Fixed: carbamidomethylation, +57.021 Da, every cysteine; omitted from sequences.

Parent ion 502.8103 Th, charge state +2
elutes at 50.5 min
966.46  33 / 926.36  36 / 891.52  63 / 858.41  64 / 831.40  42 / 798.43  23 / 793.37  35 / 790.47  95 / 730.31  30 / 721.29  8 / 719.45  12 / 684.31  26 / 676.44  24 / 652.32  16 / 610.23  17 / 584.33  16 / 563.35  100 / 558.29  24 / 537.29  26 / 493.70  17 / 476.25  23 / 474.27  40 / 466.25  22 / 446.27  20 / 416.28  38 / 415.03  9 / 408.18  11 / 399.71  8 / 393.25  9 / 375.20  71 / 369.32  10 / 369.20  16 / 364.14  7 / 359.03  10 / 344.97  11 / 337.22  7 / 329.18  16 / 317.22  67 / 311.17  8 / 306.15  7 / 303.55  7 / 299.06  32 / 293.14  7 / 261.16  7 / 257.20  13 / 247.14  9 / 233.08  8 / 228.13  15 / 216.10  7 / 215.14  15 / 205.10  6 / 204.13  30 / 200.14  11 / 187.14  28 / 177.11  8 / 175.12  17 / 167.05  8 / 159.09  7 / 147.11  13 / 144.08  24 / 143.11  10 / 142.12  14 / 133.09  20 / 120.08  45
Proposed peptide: LTNIFVIGK - 99%
Modified residues: none
Error: -0.6 ppm
Share of listed intensity explained: 47%
Bonds covered: 8 of 8
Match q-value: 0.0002
Protein match: 40S ribosomal protein S4 (CHLRE_06g308250v5, A8IMP6)
Neutral mass: 1003.606 Da
Order not shown by the fragments: none
Annotated peaks: 120.08 = Imm-F | 147.11 = y_1 | 187.14 = a_2 | 204.13 = y_2 | 215.14 = b_2 | 311.17 = b_3-H2O | 317.22 = y_3 | 329.18 = b_3 | 375.20 = int. NIF | 416.28 = y_4 | 446.27 = y_8 2+ | 474.27 = int. NIFV | 476.25 = int. TNIF | 563.35 = y_5 | 676.44 = y_6 | 790.47 = y_7 | 891.52 = y_8

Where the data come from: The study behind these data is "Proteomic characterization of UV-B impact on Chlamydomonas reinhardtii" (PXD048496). Source species: Chlamydomonas reinhardtii. Sample details: material: cells, membrane-enriched pellet; treatment: UV-B; time: 16 h; medium: High Salt Medium. The peptides come from proteins digested with trypsin. Tandem mass spectra were obtained on Q Exactive HF.